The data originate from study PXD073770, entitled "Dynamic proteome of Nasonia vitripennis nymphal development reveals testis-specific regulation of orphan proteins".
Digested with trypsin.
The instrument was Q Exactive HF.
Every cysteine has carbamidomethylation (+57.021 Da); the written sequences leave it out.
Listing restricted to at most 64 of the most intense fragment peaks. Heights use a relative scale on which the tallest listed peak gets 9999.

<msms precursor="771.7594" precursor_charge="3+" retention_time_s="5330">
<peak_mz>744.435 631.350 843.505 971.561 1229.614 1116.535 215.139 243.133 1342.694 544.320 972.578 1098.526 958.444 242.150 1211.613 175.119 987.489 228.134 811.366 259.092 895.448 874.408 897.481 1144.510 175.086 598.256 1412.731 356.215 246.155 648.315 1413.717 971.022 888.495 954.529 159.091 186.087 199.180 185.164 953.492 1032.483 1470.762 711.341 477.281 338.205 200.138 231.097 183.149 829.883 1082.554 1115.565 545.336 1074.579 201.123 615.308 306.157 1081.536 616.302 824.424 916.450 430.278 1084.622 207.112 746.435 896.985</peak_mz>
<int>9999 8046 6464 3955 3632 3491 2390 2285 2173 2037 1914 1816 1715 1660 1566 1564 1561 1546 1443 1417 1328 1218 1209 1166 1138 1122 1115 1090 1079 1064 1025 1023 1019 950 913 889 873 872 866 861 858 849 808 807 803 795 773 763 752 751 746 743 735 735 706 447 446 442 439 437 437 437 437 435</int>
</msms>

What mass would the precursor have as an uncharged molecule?
Using (m/z − 1.00728) × 3, the mass is 2312.256 Da.

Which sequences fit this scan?
#1 ELIYPHYAEILQVLSNAIAR | high, 99%

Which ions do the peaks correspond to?
175.12 y1, 186.09 int NA, 200.14 int QV-CO, 201.12 int LS, 215.14 a2, 228.13 int QV, 242.15 int LQ, 243.13 b2, 246.16 y2, 338.21 b3-H2O, 356.22 b3, 430.28 y4, 477.28 y9-H2O++, 544.32 y5, 598.26 int PHYAE, 615.31 b10++, 631.35 y6, 711.34 int PHYAEI, 744.44 y7, 843.51 y8, 916.45 b7, 954.53 y9-NH3, 971.02 y17-NH3++, 971.56 y9, 987.49 b8, 1098.53 b9-H2O, 1116.54 b9, 1211.61 b10-H2O, 1229.61 b10, 1342.69 b11, 1470.76 b12

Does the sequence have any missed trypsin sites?
No.